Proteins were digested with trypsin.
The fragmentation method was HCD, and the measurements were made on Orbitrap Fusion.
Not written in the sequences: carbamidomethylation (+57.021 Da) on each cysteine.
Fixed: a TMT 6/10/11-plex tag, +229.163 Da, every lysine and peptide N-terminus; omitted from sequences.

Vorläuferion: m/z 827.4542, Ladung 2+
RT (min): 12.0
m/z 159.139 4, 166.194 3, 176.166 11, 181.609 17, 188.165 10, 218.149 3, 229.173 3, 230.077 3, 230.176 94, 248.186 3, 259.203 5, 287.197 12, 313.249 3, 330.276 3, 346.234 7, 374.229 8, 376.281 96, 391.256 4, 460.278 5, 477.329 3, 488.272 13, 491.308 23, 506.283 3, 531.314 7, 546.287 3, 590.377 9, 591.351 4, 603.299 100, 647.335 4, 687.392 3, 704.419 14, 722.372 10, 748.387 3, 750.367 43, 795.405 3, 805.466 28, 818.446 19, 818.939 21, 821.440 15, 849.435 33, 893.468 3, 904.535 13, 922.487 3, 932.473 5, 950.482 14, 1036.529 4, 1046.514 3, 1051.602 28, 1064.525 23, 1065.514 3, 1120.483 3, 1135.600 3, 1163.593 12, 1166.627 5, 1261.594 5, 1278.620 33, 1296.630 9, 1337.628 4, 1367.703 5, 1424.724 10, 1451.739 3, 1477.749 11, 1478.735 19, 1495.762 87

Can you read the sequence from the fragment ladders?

Neutral mass 1652.894 Da (precursor m/z 827.4542, 2+).

Take water plus a proton (19.018) as the start and read the y series from the C-terminus:
y1 376.281: +357.263 = K(+229.16)
y2 491.308: +115.027 = D
y3 590.377: +99.069 = V
y4 704.419: +114.042 = N
y5 805.466: +101.047 = T
y6 904.535: +99.069 = V
y7 1051.602: +147.067 = F
y8 1166.627: +115.025 = D
y10 1367.703: +201.076 = tentatively N + S, order unknown
Delta (MH+ - last y): 286.20 = G with the terminal +229.16

b series | from N-terminus | start H+ (1.007):
b1 287.197: +286.190 = G with the terminal +229.16
b2 374.229: +87.032 = S
b3 488.272: +114.043 = N
b4 603.299: +115.027 = D
b5 750.367: +147.068 = F
b6 849.435: +99.068 = V
b7 950.482: +101.047 = T
b8 1064.525: +114.043 = N
b9 1163.593: +99.068 = V
b10 1278.620: +115.027 = D
The gap from the last b ion to the whole peptide (MH+, less water) is 357.27, which corresponds to K(+229.16)

Matched peptide: GSNDFVTNVDK. Calculated mass: 1652.878 Da.

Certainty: confident
Peaks accounted for:
603.30: b4
376.28: y1
750.37: b5
1278.62: b10
849.44: b6
1051.60: y7
805.47: y5
1064.53: b8
491.31: y2
818.94: precursor-NH3(2+)
818.45: precursor-H2O(2+)
821.44: a6
704.42: y4
950.48: b7
488.27: b3
904.54: y6
1163.59: b9
287.20: b1
722.37: a5
590.38: y3
374.23: b2
346.23: a2
1261.59: b10-NH3
259.20: a1
1166.63: y8
932.47: b7-H2O
1367.70: y10
460.28: a3
1036.53: a8
1046.51: b8-H2O
230.08: internal ND
1135.60: a9
922.49: a7
687.39: y4-NH3